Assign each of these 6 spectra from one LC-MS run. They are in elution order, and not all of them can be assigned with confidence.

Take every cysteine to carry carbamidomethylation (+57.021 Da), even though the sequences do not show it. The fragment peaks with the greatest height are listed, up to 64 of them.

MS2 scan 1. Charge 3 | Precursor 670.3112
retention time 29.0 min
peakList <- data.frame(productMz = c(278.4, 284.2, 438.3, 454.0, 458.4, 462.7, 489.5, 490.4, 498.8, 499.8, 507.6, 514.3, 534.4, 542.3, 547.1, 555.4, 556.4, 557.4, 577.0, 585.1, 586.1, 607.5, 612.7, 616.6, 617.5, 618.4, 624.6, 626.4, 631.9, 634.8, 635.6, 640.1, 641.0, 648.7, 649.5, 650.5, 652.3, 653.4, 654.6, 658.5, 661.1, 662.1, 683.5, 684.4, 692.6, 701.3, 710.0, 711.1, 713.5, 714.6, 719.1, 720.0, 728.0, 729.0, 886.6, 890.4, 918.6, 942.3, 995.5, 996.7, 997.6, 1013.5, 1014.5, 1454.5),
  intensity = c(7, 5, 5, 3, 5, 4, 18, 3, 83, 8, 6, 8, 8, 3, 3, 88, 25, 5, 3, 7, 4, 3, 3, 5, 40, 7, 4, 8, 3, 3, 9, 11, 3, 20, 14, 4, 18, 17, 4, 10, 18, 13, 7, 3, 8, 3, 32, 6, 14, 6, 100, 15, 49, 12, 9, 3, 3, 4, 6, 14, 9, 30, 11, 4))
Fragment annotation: 278.4 (y5^2), 458.4 (y4), 498.8 (y10^2), 507.6 (b9^2), 534.4 (y11^2), 555.4 (y5), 556.4 (y5 13C), 585.1 (y12^2), 626.4 (y6), 648.7 (b12^2), 683.5 (b13-H2O^2), 692.6 (b13^2), 713.5 (y7), 714.6 (y7 13C), 719.1 (b14-H2O^2), 728.0 (b14^2), 942.3 (b8), 995.5 (b9-H2O), 996.7 (y10), 997.6 (y10 13C), 1013.5 (b9), 1014.5 (b9 13C), 1454.5 (b14)
ID: DHTEQTETAPDASAPPSVR, high
Calculated mass: 2007.9134 Da; Precursor error: -0.8 ppm; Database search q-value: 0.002; Protein: (E3-independent) E2 ubiquitin-conjugating enzyme UBE2O (Ube2o, Q6ZPJ3); Taxon: Mus musculus

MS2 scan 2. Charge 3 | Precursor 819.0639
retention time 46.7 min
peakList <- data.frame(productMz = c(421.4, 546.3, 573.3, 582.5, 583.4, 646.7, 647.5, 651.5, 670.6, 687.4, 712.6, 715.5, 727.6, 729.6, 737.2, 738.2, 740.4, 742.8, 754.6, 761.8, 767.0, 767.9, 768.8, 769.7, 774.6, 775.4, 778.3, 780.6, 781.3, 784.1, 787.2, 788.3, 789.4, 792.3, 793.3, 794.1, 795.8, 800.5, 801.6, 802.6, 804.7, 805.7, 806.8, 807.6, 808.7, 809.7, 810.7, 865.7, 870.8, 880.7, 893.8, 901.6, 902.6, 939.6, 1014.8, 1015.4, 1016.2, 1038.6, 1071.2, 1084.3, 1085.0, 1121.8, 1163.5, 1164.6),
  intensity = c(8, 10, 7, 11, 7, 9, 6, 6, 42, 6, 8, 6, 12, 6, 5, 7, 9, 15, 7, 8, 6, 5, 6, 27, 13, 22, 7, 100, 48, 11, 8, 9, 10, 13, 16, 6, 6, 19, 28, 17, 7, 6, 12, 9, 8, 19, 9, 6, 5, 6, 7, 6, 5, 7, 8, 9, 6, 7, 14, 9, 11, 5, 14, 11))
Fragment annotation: 582.5 (y10^2), 646.7 (b11^2), 651.5 (y5), 738.2 (y13^2), 780.6 (y20^3), 787.2 (b14^2), 1071.2 (y18^2), 1084.3 (b19^2), 1121.8 (y19^2), 1163.5 (y10), 1164.6 (y10 13C)
ID: DPTLCQHKPLTPQGDDFSELR isolated at M+1, very high
Calculated mass: 2453.1645 Da; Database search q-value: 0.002; Protein: Ubiquitin carboxyl-terminal hydrolase 32 (Usp32, F8VPZ3); Taxon: Mus musculus

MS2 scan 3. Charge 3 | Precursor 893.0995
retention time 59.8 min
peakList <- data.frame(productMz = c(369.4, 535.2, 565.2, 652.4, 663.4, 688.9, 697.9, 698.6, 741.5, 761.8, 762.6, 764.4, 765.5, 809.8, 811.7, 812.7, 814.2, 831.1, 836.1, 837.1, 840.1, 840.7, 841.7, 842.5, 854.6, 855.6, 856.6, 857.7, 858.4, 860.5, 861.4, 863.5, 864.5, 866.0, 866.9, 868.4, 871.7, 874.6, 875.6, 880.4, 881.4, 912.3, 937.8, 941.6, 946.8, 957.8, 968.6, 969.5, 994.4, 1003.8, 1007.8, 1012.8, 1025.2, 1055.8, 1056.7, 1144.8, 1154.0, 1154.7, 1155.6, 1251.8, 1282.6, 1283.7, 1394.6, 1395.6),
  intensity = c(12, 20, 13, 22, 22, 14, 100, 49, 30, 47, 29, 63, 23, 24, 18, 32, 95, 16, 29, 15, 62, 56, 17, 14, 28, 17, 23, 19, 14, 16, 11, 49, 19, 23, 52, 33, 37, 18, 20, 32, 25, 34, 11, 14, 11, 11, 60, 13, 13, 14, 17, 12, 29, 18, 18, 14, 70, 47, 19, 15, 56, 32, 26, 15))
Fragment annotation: 535.2 (y4), 663.4 (y5), 688.9 (y12-H2O^2), 697.9 (y12^2), 741.5 (b7), 761.8 (y13^2), 764.4 (y6), 765.5 (y6 13C), 811.7 (y14^2), 854.6 (b8), 855.6 (b8 13C), 863.5 (y7), 864.5 (y7 13C), 912.3 (y16^2), 941.6 (b9), 957.8 (b18^2), 994.4 (y8), 1154.0 (y21^2), 1282.6 (y23^2), 1394.6 (y12), 1395.6 (y12 13C)
ID: IEQGSLILSN[Deamidated]VQPSDTMVTQCEAR, moderate; IEQGSLILSNVQ[Deamidated]PSDTMVTQCEAR, very low; IEQGSLILSNVQPSDTMVTQCEAR isolated at M+1, very low

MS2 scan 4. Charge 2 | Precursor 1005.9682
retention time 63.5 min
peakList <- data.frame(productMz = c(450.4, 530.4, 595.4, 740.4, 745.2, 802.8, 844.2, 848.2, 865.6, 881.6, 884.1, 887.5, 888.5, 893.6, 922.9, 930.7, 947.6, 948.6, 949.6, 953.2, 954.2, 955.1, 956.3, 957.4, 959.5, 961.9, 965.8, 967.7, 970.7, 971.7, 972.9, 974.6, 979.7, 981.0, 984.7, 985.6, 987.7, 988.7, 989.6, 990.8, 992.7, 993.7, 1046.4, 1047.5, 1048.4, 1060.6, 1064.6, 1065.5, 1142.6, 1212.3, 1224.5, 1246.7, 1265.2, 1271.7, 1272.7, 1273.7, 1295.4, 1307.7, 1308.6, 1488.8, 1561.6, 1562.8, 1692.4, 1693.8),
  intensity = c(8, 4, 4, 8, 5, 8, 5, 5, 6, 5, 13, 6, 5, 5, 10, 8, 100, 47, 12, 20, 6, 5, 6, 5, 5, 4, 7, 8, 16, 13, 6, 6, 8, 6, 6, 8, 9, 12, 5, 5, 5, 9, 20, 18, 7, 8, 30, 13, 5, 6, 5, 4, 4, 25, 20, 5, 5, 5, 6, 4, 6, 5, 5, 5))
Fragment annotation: 450.4 (y3), 740.4 (b6), 802.8 (y14^2), 884.1 (y15^2), 930.7 (y8-NH3), 947.6 (y8), 948.6 (y8 13C), 1046.4 (b9-H2O), 1060.6 (y9), 1064.6 (b9), 1065.5 (b9 13C), 1271.7 (y11), 1272.7 (y11 13C), 1307.7 (a12), 1488.8 (y13), 1561.6 (b14), 1562.8 (b14 13C)
ID: EDYN[Deamidated]GCPNIPSSLIFQR, high
Calculated mass: 2009.9153 Da; Precursor error: +3.3 ppm; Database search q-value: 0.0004; Protein: Dedicator of cytokinesis protein 3 (Dock3, Q8CIQ7); Taxon: Mus musculus

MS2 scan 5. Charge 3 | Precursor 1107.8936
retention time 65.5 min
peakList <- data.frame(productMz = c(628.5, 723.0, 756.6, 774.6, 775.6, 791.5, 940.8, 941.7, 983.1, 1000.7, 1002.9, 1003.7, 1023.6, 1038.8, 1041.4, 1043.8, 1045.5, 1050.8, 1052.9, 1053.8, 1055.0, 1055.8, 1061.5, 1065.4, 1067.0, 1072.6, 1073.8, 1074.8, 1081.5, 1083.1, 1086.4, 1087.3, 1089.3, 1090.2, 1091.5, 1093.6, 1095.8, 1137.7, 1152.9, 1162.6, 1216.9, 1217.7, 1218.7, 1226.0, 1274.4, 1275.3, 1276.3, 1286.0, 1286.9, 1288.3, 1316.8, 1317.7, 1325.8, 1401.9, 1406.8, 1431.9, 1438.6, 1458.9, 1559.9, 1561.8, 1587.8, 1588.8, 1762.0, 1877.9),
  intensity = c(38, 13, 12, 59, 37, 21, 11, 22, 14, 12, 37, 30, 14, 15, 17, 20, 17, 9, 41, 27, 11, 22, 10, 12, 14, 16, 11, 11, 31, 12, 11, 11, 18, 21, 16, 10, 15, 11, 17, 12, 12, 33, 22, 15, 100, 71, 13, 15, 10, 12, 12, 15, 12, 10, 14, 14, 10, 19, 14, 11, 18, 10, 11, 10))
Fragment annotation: 723.0 (y14^2 or y20-H2O^3), 774.6 (y8), 775.6 (y8 13C), 941.7 (b9), 1002.9 (y28^3 or b18^2), 1038.8 (b10), 1043.8 (b19-H2O^2), 1052.9 (b19^2), 1137.7 (b11), 1152.9 (b21^2), 1216.9 (b22^2), 1217.7 (y12), 1218.7 (y12 13C), 1274.4 (b23^2), 1316.8 (y13), 1401.9 (b26^2), 1431.9 (b13), 1559.9 (y15 or b14), 1587.8 (b30^2), 1762.0 (y17 or b16)
ID: VSEGPRPFAPVFFQSDDKVSLQDPSALATSK isolated at M+1, moderate; VSEGPRPFAPVFFQ[Deamidated]SDDKVSLQDPSALATSK, very low; VSEGPRPFAPVFFQSDDKVSLQ[Deamidated]DPSALATSK, very low
Protein: Microtubule-associated protein 2 (Map2, P20357); Taxon: Mus musculus

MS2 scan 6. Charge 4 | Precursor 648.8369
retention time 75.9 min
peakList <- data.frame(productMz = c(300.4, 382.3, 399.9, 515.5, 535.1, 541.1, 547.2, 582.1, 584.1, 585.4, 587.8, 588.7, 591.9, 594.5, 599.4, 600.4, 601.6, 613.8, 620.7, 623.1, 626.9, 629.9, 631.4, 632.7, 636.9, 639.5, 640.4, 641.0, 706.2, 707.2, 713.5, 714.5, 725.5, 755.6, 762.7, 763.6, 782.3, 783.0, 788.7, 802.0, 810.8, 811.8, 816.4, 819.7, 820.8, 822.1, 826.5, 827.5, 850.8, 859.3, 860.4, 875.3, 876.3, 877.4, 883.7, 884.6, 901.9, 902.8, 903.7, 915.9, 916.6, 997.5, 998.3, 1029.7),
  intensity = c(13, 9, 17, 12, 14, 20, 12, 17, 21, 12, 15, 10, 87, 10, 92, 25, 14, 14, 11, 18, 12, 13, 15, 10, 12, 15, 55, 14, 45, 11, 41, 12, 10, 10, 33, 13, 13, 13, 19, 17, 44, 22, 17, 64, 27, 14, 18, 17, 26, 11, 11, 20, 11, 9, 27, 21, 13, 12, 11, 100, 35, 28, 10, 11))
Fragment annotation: 515.5 (y9^2), 591.9 (b10^2), 599.4 (y5), 600.4 (y5 13C), 640.4 (y11^2), 706.2 (y12^2), 713.5 (b6), 714.5 (b6 13C), 762.7 (y13^2 or y6), 810.8 (b14^2), 819.7 (y14^2), 826.5 (b7), 915.9 (b16^2), 997.5 (b17^2), 1029.7 (y9)
ID: DLHEFALQN[Deamidated]LMHIGPLYPHAFK, moderate; DLHEFALQ[Deamidated]NLMHIGPLYPHAFK, very low; DLHEFALQNLMHIGPLYPHAFK isolated at M+1, very low
Protein: HEAT repeat-containing protein 5B (Heatr5b, Q8C547); Taxon: Mus musculus

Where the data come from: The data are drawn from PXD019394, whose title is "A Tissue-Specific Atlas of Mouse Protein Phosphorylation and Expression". The origin of the sample is Mus musculus. Enzyme: trypsin. MS/MS on LTQ Orbitrap, fragmentation by CID. Fragment m/z values are accurate only to about 0.5.